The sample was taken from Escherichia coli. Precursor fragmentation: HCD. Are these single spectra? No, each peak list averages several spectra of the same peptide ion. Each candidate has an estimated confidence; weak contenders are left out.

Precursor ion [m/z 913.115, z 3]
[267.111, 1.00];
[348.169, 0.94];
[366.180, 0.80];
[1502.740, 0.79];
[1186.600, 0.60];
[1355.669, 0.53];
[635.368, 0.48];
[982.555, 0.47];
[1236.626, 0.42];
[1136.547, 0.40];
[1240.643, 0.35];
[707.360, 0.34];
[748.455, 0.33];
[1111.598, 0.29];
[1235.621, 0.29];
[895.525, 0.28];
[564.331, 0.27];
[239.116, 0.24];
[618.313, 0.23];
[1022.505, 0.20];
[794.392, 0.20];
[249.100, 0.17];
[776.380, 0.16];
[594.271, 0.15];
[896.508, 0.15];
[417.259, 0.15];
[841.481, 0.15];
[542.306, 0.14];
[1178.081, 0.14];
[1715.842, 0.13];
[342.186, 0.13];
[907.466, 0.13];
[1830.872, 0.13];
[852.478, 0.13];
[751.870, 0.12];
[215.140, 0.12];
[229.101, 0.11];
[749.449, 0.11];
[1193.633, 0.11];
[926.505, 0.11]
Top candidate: HEVPMLSLDNVFDEESFLAFNKR
ID confidence: very high, 99%
Cleavages seen: 18 of 22 | From protein: DNA ligase (ligA, P15042) | Protein positions: 75-97 | Residues the ladder does not order: H1-E2, P4-M5, N21-R23
Matched peaks: 417.259 = y3, 564.331 = y4, 635.368 = y5, 748.455 = y6, 895.525 = y7, 982.555 = y8, 1111.598 = y9, 1240.643 = y10, 1355.669 = y11, 1502.740 = y12, 751.870 = y12++, 1715.842 = y14, 1830.872 = y15, 1186.600 = y20++, 267.111 = b2, 366.180 = b3, 594.271 = b5, 707.360 = b6, 794.392 = b7, 1022.505 = b9, 1136.547 = b10, 1235.621 = b11, 618.313 = b11++, 1178.081 = y20-NH3++, 249.100 = b2-H2O, 348.169 = b3-H2O, 776.380 = b7-H2O, 239.116 = a2, 229.101 = int PM, 342.186 = int PML, 542.306 = int PMLSL, 749.449 = y6 M+1, 1236.626 = b11 M+1